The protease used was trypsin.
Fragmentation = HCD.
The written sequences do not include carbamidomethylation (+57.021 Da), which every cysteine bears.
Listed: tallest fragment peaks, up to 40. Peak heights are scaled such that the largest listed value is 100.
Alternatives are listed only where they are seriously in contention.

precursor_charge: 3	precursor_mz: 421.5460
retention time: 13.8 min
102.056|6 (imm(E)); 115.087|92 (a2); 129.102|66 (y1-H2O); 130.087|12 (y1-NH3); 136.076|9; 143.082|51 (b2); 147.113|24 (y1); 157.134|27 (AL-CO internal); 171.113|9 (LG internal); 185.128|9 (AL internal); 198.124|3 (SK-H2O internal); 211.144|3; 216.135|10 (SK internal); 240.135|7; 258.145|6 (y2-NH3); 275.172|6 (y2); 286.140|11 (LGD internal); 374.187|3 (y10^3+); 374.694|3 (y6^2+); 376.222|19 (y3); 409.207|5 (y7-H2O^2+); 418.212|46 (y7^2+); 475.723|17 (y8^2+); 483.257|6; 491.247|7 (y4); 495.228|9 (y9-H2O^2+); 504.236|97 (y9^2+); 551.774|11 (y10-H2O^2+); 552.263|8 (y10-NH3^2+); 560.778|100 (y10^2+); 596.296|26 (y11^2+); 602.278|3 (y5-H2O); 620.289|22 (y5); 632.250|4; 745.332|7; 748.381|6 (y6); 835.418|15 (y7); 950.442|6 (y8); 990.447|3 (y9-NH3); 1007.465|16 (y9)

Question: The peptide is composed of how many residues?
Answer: Its length is 12 residues.

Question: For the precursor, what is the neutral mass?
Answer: 1261.616 Da, the result of (m/z minus 1.00728) times 3.

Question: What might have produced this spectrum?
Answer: AALGDSKEDTQK
Estimated confidence: almost certain